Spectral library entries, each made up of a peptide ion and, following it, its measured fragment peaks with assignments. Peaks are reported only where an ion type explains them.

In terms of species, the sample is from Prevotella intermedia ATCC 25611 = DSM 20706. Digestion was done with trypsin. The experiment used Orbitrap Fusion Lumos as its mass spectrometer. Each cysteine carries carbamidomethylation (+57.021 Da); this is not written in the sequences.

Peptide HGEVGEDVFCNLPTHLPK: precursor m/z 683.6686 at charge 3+
110.071 = 62 "H immonium"
120.080 = 86 "F immonium"
129.102 = 72 "y1-H2O+"
130.086 = 16 "y1-NH3+"
133.043 = 24 "C(cam) immonium"
147.113 = 35 "y1+"
183.149 = 12 "LP-CO internal"
195.088 = 14 "b2+"
200.139 = 13 "NL-CO internal"
201.123 = 16 "EV-CO internal"
211.144 = 11 "LP internal"
226.155 = 18 "y2-H2O+"
228.134 = 11 "NL internal"
229.118 = 13 "EV internal"
244.166 = 40 "y2+"
251.150 = 18 "HL internal"
275.081 = 15 "CN internal"
324.130 = 13 "b3+"
336.167 = 27 "PTH internal"
346.709 = 13 "y6++"
423.199 = 21 "b4+"
449.251 = 42 "LPTH internal"
609.265 = 18 "b6+"
692.410 = 74 "y6+"
724.291 = 100 "b7+"
795.363 = 14 "a8+"
805.493 = 11 "y7+"
823.360 = 95 "b8+"
919.539 = 24 "y8+"
970.428 = 38 "b9+"
1079.571 = 19 "y9+"
1244.498 = 13 "b11+"
1357.589 = 11 "b12+"
Assignment confidence: very strong

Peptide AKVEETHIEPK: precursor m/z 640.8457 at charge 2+
110.071 = 10 "H immonium"
129.102 = 100 "y1-H2O+"
130.086 = 5 "y1-NH3+"
147.113 = 15 "y1+"
183.113 = 4 "b2-NH3+"
200.139 = 28 "b2+"
226.155 = 11 "y2-H2O+"
227.139 = 5 "y2-NH3+"
244.165 = 42 "y2+"
281.197 = 6 "b3-H2O+"
299.208 = 12 "b3+"
352.197 = 3 "THI internal"
355.198 = 11 "y3-H2O+"
373.208 = 4 "y3+"
481.241 = 5 "ETHI internal"
486.293 = 4 "y4+"
541.284 = 8 "y9++"
605.328 = 9 "y10++"
623.352 = 6 "y5+"
724.399 = 10 "y6+"
795.401 = 7 "b7+"
853.442 = 10 "y7+"
880.483 = 4 "a8+"
908.482 = 8 "b8+"
982.483 = 30 "y8+"
1037.529 = 18 "b9+"
1081.552 = 38 "y9+"
Assignment confidence: very strong